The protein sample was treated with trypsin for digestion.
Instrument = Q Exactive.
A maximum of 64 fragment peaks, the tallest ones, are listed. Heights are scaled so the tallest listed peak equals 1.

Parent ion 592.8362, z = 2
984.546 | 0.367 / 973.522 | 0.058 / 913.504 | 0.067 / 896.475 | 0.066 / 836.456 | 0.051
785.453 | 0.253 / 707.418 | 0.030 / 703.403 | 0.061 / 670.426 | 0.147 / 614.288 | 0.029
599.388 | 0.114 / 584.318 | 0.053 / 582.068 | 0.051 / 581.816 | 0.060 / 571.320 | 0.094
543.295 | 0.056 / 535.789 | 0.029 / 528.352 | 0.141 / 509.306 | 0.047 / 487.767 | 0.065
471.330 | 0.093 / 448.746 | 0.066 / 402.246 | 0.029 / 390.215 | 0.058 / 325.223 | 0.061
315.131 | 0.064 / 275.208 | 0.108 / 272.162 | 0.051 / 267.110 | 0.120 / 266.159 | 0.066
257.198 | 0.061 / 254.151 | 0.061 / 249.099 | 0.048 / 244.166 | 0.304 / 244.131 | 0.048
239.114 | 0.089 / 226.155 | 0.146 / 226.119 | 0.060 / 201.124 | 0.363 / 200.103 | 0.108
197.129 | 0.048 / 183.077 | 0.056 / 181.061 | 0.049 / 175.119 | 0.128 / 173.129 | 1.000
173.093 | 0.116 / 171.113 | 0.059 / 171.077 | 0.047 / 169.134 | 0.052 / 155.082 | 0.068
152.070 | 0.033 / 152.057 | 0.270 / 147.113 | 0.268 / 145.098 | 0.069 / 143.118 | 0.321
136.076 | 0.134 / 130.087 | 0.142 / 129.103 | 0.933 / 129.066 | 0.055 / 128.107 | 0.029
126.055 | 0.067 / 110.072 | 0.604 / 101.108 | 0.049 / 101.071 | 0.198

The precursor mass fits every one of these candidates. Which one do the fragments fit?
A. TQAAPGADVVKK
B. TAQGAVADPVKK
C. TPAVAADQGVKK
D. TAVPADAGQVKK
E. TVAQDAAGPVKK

The answer is E, TVAQDAAGPVKK. Matching the b and y ions to the spectrum gives 2 for A, 4 for B, 2 for C, 5 for D and 11 for E.

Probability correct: 99%
Annotated peaks:
| m/z | ion |
|---|---|
| 147.113 | y1 |
| 275.208 | y2 |
| 471.330 | y4 |
| 528.352 | y5 |
| 599.388 | y6 |
| 670.426 | y7 |
| 785.453 | y8 |
| 913.504 | y9 |
| 984.546 | y10 |
| 201.124 | b2 |
| 272.162 | b3 |
| 129.103 | y1-H2O |
| 130.087 | y1-NH3 |
| 257.198 | y2-H2O |
| 448.746 | y9-NH3^2 |
| 254.151 | b3-H2O |
| 173.129 | a2 |
| 244.166 | a3 |
| 584.318 | prec-NH3^2 |
| 129.066 | internal AG |
| 143.118 | internal VA-CO |
| 155.082 | internal GP |
| 169.134 | internal PV-CO |
| 171.113 | internal VA |
| 197.129 | internal PV |
| 200.103 | internal AQ |
| 226.119 | internal AGP |
| 315.131 | internal AQD |
| 325.223 | internal PVK |
| 101.071 | imm Q |
| 101.108 | imm K |